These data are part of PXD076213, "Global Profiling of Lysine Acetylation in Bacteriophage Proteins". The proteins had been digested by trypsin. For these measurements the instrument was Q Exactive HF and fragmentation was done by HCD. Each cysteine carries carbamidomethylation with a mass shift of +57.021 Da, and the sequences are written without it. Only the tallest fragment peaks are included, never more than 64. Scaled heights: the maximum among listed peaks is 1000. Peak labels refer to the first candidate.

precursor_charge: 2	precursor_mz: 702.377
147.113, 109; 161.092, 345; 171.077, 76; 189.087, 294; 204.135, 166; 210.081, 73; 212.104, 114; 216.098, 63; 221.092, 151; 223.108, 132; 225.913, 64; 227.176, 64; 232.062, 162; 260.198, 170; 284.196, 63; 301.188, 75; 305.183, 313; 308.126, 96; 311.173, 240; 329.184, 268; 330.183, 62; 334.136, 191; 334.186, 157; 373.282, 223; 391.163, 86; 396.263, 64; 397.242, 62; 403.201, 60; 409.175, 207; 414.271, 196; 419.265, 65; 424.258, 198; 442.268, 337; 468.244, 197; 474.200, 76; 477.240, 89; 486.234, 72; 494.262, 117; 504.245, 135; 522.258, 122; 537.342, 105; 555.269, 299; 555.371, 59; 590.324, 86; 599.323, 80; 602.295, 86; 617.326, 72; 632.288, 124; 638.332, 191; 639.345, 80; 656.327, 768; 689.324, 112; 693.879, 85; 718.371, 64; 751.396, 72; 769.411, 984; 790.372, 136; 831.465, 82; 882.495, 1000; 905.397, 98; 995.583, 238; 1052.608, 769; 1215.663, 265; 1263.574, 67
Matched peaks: 147.113 y1, 204.135 y2, 305.183 y3, 468.244 y4, 656.327 y6, 769.411 y7, 882.495 y8, 995.583 y9, 1052.608 y10, 1215.663 y11, 189.087 b2, 409.175 b4, 522.258 b5, 751.396 y7-H2O, 171.077 b2-H2O, 334.136 b3-H2O, 391.163 b4-H2O, 504.245 b5-H2O, 617.326 b6-H2O, 831.465 b8-H2O, 161.092 a2, 494.262 a5, 221.092 int. YG, 227.176 int. LL, 284.196 int. GLL, 308.126 int. SYG
Best hit: TSYGLLLTSYTGK (secure)
Elemental formula: C64H102N14O21
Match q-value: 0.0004